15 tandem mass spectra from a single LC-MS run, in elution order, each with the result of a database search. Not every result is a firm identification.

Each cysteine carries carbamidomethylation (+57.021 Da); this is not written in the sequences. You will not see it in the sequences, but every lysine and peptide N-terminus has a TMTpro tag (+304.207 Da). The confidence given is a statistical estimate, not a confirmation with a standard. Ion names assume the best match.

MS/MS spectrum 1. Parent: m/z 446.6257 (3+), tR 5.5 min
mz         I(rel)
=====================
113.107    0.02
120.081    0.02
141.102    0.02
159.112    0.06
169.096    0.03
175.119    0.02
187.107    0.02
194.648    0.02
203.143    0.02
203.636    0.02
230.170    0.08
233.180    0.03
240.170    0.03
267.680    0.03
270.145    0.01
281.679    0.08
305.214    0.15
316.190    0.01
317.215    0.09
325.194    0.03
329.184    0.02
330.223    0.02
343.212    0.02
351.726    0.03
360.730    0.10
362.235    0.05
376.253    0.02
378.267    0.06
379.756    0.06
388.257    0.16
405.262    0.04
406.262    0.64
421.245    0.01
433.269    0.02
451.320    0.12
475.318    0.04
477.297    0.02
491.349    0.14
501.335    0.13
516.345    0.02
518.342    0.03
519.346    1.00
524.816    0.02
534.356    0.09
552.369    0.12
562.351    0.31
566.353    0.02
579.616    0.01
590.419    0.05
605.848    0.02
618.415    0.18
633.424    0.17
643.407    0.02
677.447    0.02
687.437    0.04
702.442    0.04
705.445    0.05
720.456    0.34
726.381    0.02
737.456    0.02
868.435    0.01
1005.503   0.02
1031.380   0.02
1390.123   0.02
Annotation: {"451.320": "y(1)", "534.356": "y(2)", "267.680": "y(2) 2+", "633.424": "y(3)", "317.215": "y(3) 2+", "720.456": "y(4)", "360.730": "y(4) 2+", "406.262": "b(1)", "519.346": "b(2)", "618.415": "b(3)", "705.445": "b(4)", "516.345": "y(2)-H2O", "702.442": "y(4)-H2O", "351.726": "y(4)-H2O 2+", "501.335": "b(2)-H2O", "687.437": "b(4)-H2O", "378.267": "a(1)", "491.349": "a(2)", "590.419": "a(3)", "677.447": "a(4)", "159.112": "int(VS-CO)", "169.096": "int(VS-H2O)", "187.107": "int(VS)", "270.145": "int(SVT(-18.01))", "305.214": "cleaved tag"}
Interpretation: TLVSVT(-18.01)K
ID confidence: fairly high
Not ruled out: -
Chemical formula: C49[13C]14H110N10[15N]4O16; Theoretical neutral mass: 1336.8575 Da

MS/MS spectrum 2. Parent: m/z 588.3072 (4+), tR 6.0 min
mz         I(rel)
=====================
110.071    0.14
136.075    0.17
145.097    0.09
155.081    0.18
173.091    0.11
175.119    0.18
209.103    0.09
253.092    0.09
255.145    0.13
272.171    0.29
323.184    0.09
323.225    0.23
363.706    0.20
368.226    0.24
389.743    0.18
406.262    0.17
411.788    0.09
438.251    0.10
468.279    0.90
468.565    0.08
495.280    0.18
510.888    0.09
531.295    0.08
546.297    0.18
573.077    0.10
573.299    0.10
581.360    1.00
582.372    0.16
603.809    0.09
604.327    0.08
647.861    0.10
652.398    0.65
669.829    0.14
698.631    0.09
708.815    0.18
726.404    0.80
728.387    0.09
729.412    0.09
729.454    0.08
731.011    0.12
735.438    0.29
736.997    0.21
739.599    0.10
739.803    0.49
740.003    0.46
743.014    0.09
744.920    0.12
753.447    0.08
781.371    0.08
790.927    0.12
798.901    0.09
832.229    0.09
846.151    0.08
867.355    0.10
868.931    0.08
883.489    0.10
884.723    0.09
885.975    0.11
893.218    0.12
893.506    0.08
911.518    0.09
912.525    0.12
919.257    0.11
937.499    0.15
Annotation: {"175.119": "y(1)", "272.171": "y(2)", "726.404": "y(6)", "363.706": "y(6) 2+", "468.279": "b(1)", "581.360": "b(2)", "652.398": "b(3)", "753.447": "b(4)", "911.518": "b(6)", "255.145": "y(2)-NH3", "368.226": "y(3)-NH3", "735.438": "b(4)-H2O", "893.506": "b(6)-H2O", "145.097": "int(AT-CO)", "155.081": "int(AT-H2O)", "173.091": "int(AT)", "209.103": "int(HA)", "253.092": "int(DH)", "110.071": "imm. H", "136.075": "imm. Y", "912.525": "b(6) 13C"}
Interpretation: YLATASTMDHARHGFLPR picked at isotope +2
ID confidence: medium
Not ruled out: -

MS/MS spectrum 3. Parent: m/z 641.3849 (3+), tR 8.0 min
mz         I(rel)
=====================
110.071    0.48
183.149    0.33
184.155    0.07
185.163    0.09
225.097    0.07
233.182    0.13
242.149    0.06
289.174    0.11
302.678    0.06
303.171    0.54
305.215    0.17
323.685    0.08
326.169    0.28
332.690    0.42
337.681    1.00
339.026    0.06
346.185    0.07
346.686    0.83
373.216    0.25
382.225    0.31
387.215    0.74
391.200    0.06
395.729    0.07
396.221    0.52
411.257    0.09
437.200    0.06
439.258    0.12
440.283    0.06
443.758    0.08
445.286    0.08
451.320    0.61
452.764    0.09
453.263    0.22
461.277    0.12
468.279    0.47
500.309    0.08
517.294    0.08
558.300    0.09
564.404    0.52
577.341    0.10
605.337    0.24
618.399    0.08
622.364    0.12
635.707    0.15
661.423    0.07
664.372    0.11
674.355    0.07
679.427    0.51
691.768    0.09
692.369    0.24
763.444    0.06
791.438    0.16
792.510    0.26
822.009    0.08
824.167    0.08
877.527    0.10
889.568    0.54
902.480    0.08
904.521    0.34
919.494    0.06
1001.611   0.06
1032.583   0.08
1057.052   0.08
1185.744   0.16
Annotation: {"451.320": "y(1)", "564.404": "y(2)", "679.427": "y(3)", "792.510": "y(4)", "889.568": "y(5)", "445.286": "y(5) 2+", "468.279": "b(1)", "605.337": "b(2)", "303.171": "b(2) 2+", "692.369": "b(3)", "346.686": "b(3) 2+", "791.438": "b(4)", "396.221": "b(4) 2+", "904.521": "b(5)", "452.764": "b(5) 2+", "1032.583": "b(6)", "661.423": "y(3)-H2O", "500.309": "y(6)-H2O 2+", "674.355": "b(3)-H2O", "337.681": "b(3)-H2O 2+", "387.215": "b(4)-H2O 2+", "443.758": "b(5)-H2O 2+", "440.283": "a(1)", "577.341": "a(2)", "664.372": "a(3)", "763.444": "a(4)", "225.097": "int(HS)", "242.149": "int(LQ)", "326.169": "int(PLD)", "439.258": "int(PLDI)", "110.071": "imm. H", "305.215": "cleaved tag", "453.263": "b(5) 2+ 13C"}
Interpretation: YHSVLQPLDIK picked at isotope +1
ID confidence: high
Not ruled out: -
Chemical formula: C77[13C]14H147N17[15N]4O23; Theoretical neutral mass: 1920.1330 Da

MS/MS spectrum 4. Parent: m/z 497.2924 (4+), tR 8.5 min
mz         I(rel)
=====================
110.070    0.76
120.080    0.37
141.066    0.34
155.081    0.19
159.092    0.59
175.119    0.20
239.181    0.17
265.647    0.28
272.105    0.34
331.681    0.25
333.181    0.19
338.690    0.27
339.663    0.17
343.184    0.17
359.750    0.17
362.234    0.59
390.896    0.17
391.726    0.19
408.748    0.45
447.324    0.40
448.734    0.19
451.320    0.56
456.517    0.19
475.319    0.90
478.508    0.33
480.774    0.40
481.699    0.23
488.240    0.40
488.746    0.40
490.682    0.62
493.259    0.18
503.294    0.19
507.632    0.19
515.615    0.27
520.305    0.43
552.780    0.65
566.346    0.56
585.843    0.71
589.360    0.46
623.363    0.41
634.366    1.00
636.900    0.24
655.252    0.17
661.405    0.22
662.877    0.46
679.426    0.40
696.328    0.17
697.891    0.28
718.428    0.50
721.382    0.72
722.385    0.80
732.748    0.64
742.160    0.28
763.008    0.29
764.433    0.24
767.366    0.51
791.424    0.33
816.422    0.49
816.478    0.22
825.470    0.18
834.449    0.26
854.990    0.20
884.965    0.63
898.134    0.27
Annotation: {"451.320": "y(1)", "566.346": "y(2)", "679.426": "y(3)", "816.478": "y(4)", "408.748": "y(4) 2+", "480.774": "y(6) 2+", "585.843": "y(8) 2+", "390.896": "y(8) 3+", "634.366": "y(9) 2+", "662.877": "y(10) 2+", "362.234": "b(1)", "475.319": "b(2)", "661.405": "b(3)", "718.428": "b(4)", "447.324": "a(2)", "110.070": "imm. H", "159.092": "imm. W"}
Interpretation: GLWGPPIGSHLDK picked at isotope +1
ID confidence: high
Not ruled out: -
Chemical formula: C80[13C]14H147N19[15N]4O23; Theoretical neutral mass: 1984.1391 Da

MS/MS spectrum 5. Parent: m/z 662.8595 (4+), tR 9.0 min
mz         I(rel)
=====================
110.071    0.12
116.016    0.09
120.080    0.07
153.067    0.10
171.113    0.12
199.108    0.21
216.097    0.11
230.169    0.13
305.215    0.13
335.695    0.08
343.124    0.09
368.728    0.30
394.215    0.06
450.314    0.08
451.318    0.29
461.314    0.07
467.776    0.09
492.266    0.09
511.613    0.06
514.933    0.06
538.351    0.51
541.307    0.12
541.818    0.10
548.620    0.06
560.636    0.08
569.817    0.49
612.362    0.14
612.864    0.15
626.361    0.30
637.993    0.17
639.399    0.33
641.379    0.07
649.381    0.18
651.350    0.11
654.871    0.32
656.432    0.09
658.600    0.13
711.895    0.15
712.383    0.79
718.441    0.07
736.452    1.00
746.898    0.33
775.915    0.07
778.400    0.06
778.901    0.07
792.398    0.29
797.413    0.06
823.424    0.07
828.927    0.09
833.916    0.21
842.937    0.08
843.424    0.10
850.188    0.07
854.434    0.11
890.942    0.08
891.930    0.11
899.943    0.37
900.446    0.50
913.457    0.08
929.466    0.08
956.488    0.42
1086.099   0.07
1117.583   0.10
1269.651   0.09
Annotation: {"451.318": "y(1)", "538.351": "y(2)", "639.399": "y(3)", "736.452": "y(4)", "368.728": "y(4) 2+", "461.314": "b(1)", "467.776": "b(5) 2+", "541.307": "b(6) 2+", "569.817": "b(7) 2+", "626.361": "b(8) 2+", "654.871": "b(9) 2+", "712.383": "b(10) 2+", "792.398": "b(11) 2+", "899.943": "b(13) 2+", "956.488": "b(14) 2+", "718.441": "y(4)-H2O", "833.916": "b(12)-H2O 2+", "890.942": "b(13)-H2O 2+", "171.113": "int(GI)", "199.108": "int(PT)", "216.097": "int(TN)", "120.080": "imm. F", "305.215": "cleaved tag", "900.446": "b(13) 2+ 13C"}
Interpretation: RYPNVFGIGDCTNLPTSK picked at isotope +1
ID confidence: high
Not ruled out: -
Chemical formula: C105[13C]14H189N27[15N]4O34S; Theoretical neutral mass: 2646.4085 Da

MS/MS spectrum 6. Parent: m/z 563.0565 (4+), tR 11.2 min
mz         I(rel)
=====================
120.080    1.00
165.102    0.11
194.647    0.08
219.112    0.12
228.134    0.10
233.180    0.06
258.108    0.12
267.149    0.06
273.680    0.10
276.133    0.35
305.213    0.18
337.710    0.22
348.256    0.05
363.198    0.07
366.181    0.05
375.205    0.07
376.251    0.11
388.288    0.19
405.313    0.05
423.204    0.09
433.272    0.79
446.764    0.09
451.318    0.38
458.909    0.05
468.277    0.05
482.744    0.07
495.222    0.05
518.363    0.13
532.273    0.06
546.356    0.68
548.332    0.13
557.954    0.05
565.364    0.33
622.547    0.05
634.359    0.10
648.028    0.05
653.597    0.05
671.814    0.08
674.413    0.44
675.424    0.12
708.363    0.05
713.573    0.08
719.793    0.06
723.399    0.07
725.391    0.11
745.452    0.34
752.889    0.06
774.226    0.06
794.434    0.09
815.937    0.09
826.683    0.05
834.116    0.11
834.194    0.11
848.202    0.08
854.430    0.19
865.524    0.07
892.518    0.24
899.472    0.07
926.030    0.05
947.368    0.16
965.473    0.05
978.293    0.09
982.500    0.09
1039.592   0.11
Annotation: {"451.318": "y(1)", "565.364": "y(2)", "725.391": "y(3)", "363.198": "y(3) 2+", "854.430": "y(4)", "982.500": "y(5)", "376.251": "b(1)", "433.272": "b(2)", "546.356": "b(3)", "674.413": "b(4)", "745.452": "b(5)", "892.518": "b(6)", "1039.592": "b(7)", "548.332": "y(2)-NH3", "708.363": "y(3)-NH3", "965.473": "y(5)-NH3", "482.744": "y(5)-H2O 2+", "532.273": "y(6)-H2O 2+", "899.472": "y(12)-H2O 2+", "348.256": "a(1)", "518.363": "a(3)", "219.112": "int(AF)", "228.134": "int(QV)", "258.108": "int(QE)", "276.133": "int(FQ)", "366.181": "int(AFF)", "423.204": "int(FFQ)", "120.080": "imm. F", "305.213": "cleaved tag"}
Interpretation: AGLQAFFQVQECNK picked at isotope +1
ID confidence: high
Not ruled out: -
Chemical formula: C88[13C]14H160N22[15N]4O28S; Theoretical neutral mass: 2247.1967 Da

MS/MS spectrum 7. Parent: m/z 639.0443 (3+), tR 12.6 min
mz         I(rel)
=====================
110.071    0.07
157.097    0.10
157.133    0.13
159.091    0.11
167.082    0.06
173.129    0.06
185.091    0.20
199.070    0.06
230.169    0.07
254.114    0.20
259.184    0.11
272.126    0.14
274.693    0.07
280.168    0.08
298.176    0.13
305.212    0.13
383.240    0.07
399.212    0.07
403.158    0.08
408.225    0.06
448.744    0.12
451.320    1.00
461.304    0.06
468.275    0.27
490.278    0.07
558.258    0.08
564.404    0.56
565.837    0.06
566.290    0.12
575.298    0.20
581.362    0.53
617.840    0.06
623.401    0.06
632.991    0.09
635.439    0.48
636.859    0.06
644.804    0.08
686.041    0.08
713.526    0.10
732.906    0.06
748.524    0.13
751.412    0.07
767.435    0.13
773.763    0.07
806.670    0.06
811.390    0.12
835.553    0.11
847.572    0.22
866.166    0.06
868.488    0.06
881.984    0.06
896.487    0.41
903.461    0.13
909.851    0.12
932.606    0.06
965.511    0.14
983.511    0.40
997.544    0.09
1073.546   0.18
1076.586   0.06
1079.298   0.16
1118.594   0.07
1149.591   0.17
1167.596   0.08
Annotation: {"451.320": "y(1)", "564.404": "y(2)", "635.439": "y(3)", "748.524": "y(4)", "835.553": "y(5)", "932.606": "y(6)", "468.275": "b(1)", "581.362": "b(2)", "767.435": "b(3)", "896.487": "b(4)", "983.511": "b(5)", "1167.596": "b(7)", "565.837": "y(8)-H2O 2+", "965.511": "b(5)-H2O", "1149.591": "b(7)-H2O", "868.488": "a(4)", "157.097": "int(SP-CO)", "167.082": "int(SP-H2O)", "185.091": "int(SP)", "298.176": "int(PSL)", "403.158": "int(WES)", "159.091": "imm. W", "305.212": "cleaved tag"}
Interpretation: YLWESPSLAIK
ID confidence: high
Not ruled out: -
Chemical formula: C79[13C]14H145N15[15N]4O23; Theoretical neutral mass: 1914.1112 Da

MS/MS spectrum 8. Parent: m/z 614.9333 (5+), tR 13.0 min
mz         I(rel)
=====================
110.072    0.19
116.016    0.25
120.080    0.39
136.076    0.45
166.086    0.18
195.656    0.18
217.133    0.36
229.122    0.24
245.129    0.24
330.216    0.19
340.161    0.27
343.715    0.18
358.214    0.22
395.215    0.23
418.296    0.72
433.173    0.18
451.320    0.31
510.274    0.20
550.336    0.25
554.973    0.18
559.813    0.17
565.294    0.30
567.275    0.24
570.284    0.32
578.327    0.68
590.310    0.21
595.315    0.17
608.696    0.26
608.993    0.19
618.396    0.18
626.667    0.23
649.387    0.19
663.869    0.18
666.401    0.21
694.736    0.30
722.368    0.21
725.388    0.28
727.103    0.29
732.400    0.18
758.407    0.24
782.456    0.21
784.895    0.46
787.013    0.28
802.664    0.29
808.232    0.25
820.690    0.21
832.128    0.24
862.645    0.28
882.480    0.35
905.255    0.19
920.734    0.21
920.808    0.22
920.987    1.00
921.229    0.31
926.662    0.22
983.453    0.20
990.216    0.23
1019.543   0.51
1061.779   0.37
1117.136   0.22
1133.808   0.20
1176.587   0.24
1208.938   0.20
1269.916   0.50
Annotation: {"451.320": "y(1)", "666.401": "y(3)", "882.480": "y(5)", "1019.543": "y(6)", "510.274": "y(6) 2+", "559.813": "y(7) 2+", "784.895": "y(11) 2+", "418.296": "b(1)", "578.327": "b(2)", "732.400": "b(4)", "649.387": "y(3)-NH3", "550.336": "a(2)", "340.161": "int(PGGQ)", "358.214": "int(LPF)", "110.072": "imm. H", "120.080": "imm. F", "136.076": "imm. Y"}
Interpretation: LCPGGQLPFLLYGTEVHTDTNK picked at isotope +2
ID confidence: fairly high
Not ruled out: -
Chemical formula: C126[13C]14H220N30[15N]4O40S; Theoretical neutral mass: 3067.6298 Da

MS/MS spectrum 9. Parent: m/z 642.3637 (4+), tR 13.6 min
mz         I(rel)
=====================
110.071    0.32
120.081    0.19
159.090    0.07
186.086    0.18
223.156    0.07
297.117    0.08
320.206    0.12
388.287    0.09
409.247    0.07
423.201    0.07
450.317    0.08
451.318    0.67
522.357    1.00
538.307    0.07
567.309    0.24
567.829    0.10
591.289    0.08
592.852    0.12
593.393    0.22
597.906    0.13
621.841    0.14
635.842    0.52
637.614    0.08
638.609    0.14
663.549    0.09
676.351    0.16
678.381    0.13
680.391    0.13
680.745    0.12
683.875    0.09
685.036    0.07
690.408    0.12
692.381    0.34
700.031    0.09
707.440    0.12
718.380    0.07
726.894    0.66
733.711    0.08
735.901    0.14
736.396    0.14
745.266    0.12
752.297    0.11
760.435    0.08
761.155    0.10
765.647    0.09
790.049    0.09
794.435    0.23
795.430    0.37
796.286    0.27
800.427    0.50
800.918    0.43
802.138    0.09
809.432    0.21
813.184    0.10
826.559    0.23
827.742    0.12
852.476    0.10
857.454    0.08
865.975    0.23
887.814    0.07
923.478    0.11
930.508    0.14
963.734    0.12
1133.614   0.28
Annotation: {"451.318": "y(1)", "522.357": "y(2)", "593.393": "y(3)", "707.440": "y(4)", "567.309": "b(2)", "680.391": "b(3)", "794.435": "b(4)", "923.478": "b(5)", "1133.614": "b(7)", "635.842": "b(8) 2+", "692.381": "b(9) 2+", "735.901": "b(10) 2+", "809.432": "b(11) 2+", "865.975": "b(12) 2+", "690.408": "y(4)-NH3", "683.875": "b(9)-NH3 2+", "726.894": "b(10)-H2O 2+", "800.427": "b(11)-H2O 2+", "800.918": "b(11)-NH3 2+", "857.454": "b(12)-NH3 2+", "637.614": "parent-H2O 4+", "186.086": "int(NA)", "110.071": "imm. H", "120.081": "imm. F", "736.396": "b(10) 2+ 13C"}
Interpretation: FDLNEPLHLSFLQNAAK picked at isotope +1
ID confidence: high
Not ruled out: -
Chemical formula: C106[13C]14H187N25[15N]4O32; Theoretical neutral mass: 2564.4248 Da

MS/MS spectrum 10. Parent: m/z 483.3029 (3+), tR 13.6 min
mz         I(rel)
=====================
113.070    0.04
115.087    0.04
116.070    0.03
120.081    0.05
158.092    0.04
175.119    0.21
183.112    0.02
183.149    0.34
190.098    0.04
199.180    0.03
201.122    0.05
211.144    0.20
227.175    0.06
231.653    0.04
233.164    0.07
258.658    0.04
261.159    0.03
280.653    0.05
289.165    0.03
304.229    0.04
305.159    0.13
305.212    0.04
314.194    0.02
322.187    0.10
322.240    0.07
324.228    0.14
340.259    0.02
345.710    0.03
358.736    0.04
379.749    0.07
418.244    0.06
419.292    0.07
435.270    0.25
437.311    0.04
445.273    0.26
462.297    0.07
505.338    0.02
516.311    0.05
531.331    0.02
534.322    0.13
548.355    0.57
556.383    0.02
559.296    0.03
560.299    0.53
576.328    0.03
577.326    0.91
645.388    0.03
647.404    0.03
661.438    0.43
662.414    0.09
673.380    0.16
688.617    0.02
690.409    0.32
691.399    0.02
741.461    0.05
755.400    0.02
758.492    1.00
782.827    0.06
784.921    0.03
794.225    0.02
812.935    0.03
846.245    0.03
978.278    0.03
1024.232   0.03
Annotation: {"175.119": "y(1)", "322.187": "y(2)", "435.270": "y(3)", "548.355": "y(4)", "661.438": "y(5)", "758.492": "y(6)", "379.749": "y(6) 2+", "462.297": "b(1)", "231.653": "b(1) 2+", "577.326": "b(2)", "289.165": "b(2) 2+", "690.409": "b(3)", "345.710": "b(3) 2+", "158.092": "y(1)-NH3", "305.159": "y(2)-NH3", "418.244": "y(3)-NH3", "531.331": "y(4)-NH3", "741.461": "y(6)-NH3", "560.299": "b(2)-NH3", "280.653": "b(2)-NH3 2+", "673.380": "b(3)-NH3", "662.414": "a(3)", "183.149": "int(LP-CO)", "199.180": "int(LL-CO)", "211.144": "int(LP)", "227.175": "int(LL)", "233.164": "int(LF-CO)", "261.159": "int(LF)", "324.228": "int(LPL)", "340.259": "int(LLL)", "437.311": "int(LPLL)", "120.081": "imm. F", "305.212": "cleaved tag"}
Interpretation: R(+0.98)DLPLLLFR
ID confidence: fairly high
Not ruled out: -
Chemical formula: C62[13C]7H115N15[15N]2O16; Theoretical neutral mass: 1446.8883 Da

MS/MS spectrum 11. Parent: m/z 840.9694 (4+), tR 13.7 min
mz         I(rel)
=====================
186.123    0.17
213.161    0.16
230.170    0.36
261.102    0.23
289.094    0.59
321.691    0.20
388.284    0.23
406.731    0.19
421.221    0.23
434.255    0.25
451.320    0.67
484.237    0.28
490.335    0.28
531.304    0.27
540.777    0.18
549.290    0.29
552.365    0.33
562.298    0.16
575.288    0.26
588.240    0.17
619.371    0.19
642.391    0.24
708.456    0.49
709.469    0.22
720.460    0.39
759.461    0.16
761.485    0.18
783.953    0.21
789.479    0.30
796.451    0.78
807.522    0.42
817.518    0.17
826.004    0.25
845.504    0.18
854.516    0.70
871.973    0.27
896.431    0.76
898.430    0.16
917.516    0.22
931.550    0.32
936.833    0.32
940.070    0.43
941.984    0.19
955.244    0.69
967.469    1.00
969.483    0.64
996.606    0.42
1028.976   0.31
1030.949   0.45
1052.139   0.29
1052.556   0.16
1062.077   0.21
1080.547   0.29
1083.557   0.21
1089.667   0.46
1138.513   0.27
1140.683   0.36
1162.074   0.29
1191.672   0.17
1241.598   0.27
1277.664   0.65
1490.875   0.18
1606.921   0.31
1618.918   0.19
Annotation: {"451.320": "y(1)", "552.365": "y(2)", "708.456": "y(4)", "807.522": "y(5)", "1089.667": "y(8)", "826.004": "y(10) 2+", "854.516": "y(11) 2+", "434.255": "b(1)", "896.431": "b(5)", "967.469": "b(6)", "1080.547": "b(7)", "845.504": "y(11)-H2O 2+", "1062.077": "b(14)-H2O 2+", "1052.556": "a(7)", "619.371": "int(GKE)"}
Interpretation: EEAFDAICQLVAGKEPANVGVTK picked at isotope +2
ID confidence: high
Not ruled out: -
Chemical formula: C130[13C]21H247N31[15N]6O45S; Theoretical neutral mass: 3357.8424 Da

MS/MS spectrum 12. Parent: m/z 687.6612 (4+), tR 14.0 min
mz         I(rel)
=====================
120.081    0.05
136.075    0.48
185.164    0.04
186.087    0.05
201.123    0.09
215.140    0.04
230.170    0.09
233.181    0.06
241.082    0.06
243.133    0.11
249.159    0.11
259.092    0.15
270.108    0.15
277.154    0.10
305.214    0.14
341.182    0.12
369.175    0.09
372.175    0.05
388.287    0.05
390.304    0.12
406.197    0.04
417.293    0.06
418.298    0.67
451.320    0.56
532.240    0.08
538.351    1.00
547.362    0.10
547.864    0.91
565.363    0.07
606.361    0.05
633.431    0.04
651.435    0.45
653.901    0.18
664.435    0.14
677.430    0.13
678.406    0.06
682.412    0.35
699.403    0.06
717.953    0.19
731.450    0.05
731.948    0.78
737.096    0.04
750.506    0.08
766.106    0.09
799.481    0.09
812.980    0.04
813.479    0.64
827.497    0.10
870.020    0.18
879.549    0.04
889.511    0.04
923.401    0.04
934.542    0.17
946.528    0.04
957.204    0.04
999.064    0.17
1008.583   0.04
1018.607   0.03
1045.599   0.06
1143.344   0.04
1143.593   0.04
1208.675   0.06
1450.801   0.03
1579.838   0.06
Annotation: {"451.320": "y(1)", "538.351": "y(2)", "651.435": "y(3)", "750.506": "y(4)", "879.549": "y(5)", "1008.583": "y(6)", "418.298": "b(1)", "547.864": "b(4) 2+", "653.901": "b(6) 2+", "682.412": "b(7) 2+", "731.948": "b(8) 2+", "813.479": "b(9) 2+", "870.020": "b(10) 2+", "934.542": "b(11) 2+", "999.064": "b(12) 2+", "633.431": "y(3)-H2O", "390.304": "a(1)", "201.123": "int(LS)", "215.140": "int(IE-CO)", "241.082": "int(EE-H2O)", "243.133": "int(IE)", "249.159": "int(YI-CO)", "259.092": "int(EE)", "270.108": "int(PDG)", "277.154": "int(YI)", "369.175": "int(PDGV)", "372.175": "int(IEE)", "406.197": "int(YIE)", "532.240": "int(PDGVY)", "677.430": "int(PFK)", "889.511": "int(PFKPD)", "946.528": "int(PFKPDG)", "120.081": "imm. F", "136.075": "imm. Y", "305.214": "cleaved tag"}
Interpretation: IPFKPDGVYIEEVLSK picked at isotope +1
ID confidence: high
Not ruled out: -
Chemical formula: C111[13C]21H211N21[15N]6O34; Theoretical neutral mass: 2745.6138 Da

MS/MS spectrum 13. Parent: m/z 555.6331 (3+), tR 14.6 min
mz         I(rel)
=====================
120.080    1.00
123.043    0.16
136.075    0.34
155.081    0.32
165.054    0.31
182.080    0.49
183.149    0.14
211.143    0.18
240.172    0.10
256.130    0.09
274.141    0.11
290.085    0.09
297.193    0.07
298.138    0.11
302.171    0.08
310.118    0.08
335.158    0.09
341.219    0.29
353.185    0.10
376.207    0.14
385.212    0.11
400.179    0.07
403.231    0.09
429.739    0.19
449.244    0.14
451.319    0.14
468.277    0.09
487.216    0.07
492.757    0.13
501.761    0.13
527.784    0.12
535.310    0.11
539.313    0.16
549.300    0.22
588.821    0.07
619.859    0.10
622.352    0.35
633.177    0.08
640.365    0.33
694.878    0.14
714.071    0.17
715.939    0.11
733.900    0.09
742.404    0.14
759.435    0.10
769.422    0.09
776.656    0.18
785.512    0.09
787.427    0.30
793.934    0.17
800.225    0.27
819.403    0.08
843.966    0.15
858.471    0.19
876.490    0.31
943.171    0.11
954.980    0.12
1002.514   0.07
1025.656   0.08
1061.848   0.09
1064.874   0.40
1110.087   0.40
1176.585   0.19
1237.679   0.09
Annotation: {"182.080": "y(1)", "449.244": "y(4)", "539.313": "b(2)", "640.365": "b(3)", "787.427": "b(4)", "858.471": "b(5)", "1002.514": "b(7)", "622.352": "b(3)-H2O", "769.422": "b(4)-H2O", "759.435": "a(4)", "256.130": "int(TGP)", "302.171": "int(SIT)", "120.080": "imm. F", "136.075": "imm. Y"}
Interpretation: FSTFAGSITGPLY
ID confidence: high
Not ruled out: -
Chemical formula: C73[13C]7H118N14[15N]2O22; Theoretical neutral mass: 1663.8782 Da

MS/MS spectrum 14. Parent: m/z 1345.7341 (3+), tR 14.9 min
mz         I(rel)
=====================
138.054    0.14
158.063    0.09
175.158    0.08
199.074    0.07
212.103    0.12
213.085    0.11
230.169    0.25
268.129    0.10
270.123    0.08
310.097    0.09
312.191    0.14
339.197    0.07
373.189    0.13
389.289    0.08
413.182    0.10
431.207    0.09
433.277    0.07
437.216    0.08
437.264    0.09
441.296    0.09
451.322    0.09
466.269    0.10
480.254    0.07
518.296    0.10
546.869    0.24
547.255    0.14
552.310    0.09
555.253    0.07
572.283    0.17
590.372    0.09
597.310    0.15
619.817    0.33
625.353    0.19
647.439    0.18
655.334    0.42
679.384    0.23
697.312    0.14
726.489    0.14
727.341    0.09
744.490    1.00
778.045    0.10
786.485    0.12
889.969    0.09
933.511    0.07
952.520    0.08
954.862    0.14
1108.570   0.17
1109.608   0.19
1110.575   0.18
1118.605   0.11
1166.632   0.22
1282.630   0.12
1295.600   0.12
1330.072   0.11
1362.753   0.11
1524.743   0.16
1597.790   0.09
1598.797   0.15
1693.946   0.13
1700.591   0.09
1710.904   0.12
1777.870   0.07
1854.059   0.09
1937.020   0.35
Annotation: {"451.322": "y(1)", "647.439": "y(3)", "744.490": "y(4)", "1362.753": "y(20) 2+", "679.384": "b(4)", "1108.570": "b(8)", "1597.790": "b(13)", "1710.904": "b(14)", "552.310": "a(3)", "1598.797": "b(13) 13C"}
Interpretation: GSMVGPFQEAAFALPVSGMDKPVFTDPPVK picked at isotope +3
ID confidence: fairly high
Not ruled out: -
Chemical formula: C167[13C]21H294N36[15N]6O50S2; Theoretical neutral mass: 4031.1722 Da

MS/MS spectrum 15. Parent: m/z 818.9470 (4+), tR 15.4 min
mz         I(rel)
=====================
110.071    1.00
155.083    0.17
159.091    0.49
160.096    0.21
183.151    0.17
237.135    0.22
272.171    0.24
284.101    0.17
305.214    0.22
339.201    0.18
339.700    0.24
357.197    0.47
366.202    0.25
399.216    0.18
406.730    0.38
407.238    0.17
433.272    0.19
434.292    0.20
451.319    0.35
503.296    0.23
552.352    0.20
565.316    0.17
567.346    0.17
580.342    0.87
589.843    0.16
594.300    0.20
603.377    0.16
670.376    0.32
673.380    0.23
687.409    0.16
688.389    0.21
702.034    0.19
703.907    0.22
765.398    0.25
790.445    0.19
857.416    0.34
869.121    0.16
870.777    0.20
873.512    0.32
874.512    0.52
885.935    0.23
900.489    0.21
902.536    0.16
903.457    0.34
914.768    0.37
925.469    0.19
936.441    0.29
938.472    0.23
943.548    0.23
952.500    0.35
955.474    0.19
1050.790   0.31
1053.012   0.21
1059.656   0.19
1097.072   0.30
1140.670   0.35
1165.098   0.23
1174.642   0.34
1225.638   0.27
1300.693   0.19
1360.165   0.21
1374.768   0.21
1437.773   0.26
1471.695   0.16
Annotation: none
Interpretation: unknown

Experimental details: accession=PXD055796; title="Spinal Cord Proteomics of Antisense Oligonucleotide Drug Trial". The sample was taken from Homo sapiens. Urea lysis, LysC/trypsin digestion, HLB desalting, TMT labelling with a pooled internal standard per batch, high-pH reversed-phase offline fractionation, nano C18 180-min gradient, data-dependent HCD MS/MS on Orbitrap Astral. Experimental condition: run type: fraction series; material: spinal cord tissue; extract: high-pH reversed-phase peptide fraction; fraction: 23. Proteolysis: trypsin. Which instrument and fragmentation? Orbitrap Astral and HCD.